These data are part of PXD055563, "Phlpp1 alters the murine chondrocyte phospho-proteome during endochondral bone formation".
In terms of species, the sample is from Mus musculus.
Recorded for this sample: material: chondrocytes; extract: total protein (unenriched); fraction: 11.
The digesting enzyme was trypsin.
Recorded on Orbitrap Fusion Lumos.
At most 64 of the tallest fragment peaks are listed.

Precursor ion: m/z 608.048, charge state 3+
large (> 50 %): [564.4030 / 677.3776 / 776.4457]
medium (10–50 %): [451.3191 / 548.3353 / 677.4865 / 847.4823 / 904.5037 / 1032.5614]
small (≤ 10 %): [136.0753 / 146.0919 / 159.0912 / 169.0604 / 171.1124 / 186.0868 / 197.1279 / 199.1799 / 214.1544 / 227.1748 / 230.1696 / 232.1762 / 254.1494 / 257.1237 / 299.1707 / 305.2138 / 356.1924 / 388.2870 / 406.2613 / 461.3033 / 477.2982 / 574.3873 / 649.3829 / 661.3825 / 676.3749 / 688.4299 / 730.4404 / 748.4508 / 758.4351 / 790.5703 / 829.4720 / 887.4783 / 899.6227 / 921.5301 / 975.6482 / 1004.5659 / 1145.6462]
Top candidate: (+304.21)-TAAEVAGQLIIK(+304.21)
How sure: almost certain, 99%
PTMs: a TMTpro tag on the N-terminus and a TMTpro tag on K12
Molecular formula: C70[13C]14H146N16[15N]4O23
Matched intensity: 92%
Bond coverage: 11 of 11
From protein: Transferrin receptor protein 1 (Tfrc, Q62351)
Location: 592-603
Order not fixed by the main ion series: none
Peak assignments: {"171.1124": "internal VA", "186.0868": "internal GQ", "199.1799": "internal LI-CO", "227.1748": "internal LI", "257.1237": "internal AGQ", "299.1707": "internal GQL", "305.2138": "intact tag", "356.1924": "internal VAGQ", "406.2613": "b1", "451.3191": "y1", "477.2982": "b2", "548.3353": "b3", "564.4030": "y2", "649.3829": "a4", "677.3776": "b4", "677.4865": "y3", "748.4508": "a5", "758.4351": "b5-H2O", "776.4457": "b5", "790.5703": "y4", "829.4720": "b6-H2O", "847.4823": "b6", "904.5037": "b7", "975.6482": "y6", "1004.5659": "a8", "1032.5614": "b8", "1145.6462": "b9"}